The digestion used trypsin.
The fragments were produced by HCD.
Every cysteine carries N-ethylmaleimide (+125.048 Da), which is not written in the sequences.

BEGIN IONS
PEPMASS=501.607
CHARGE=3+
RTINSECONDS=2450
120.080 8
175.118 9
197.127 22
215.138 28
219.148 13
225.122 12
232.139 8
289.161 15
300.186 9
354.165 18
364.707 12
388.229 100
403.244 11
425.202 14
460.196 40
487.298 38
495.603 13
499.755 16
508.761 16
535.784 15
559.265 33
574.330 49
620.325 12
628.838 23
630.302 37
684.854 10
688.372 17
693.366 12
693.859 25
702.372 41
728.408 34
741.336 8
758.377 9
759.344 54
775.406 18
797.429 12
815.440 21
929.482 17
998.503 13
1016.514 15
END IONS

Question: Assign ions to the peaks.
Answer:
120.08 imm F
175.12 y1
197.13 int(VP)
219.15 a2
289.16 y2
300.19 b5++
364.71 b6++
388.23 y3
403.24 b3
487.30 y4
495.60 prec-H2O+++
499.76 b9-H2O++
508.76 b9++
574.33 y5
620.33 y11-NH3++
628.84 y11++
688.37 y6
693.37 y12-H2O++
693.86 y12-NH3++
702.37 y12++
728.41 b6
758.38 y7-NH3
775.41 y7
797.43 b7-H2O
815.44 b7
929.48 b8
998.50 b9-H2O
1016.51 b9

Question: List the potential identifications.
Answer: VFRVPESNSVVNR, 99%

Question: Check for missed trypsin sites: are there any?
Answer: 1, located after R3.

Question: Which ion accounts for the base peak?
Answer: The identity of the m/z 388.229 peak is y3: the last 3 residues (VNR), charge 1+.

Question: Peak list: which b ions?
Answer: b3, b5, b6, b7, b8 and b9.

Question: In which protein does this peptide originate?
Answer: Dihydroorotate dehydrogenase (quinone), mitochondrial (FGENESH: predicted gene_1.395, A0A0K3C4I5, Rhodotorula toruloides), residues 217 to 229 (not unique: other genes encoding it, 3).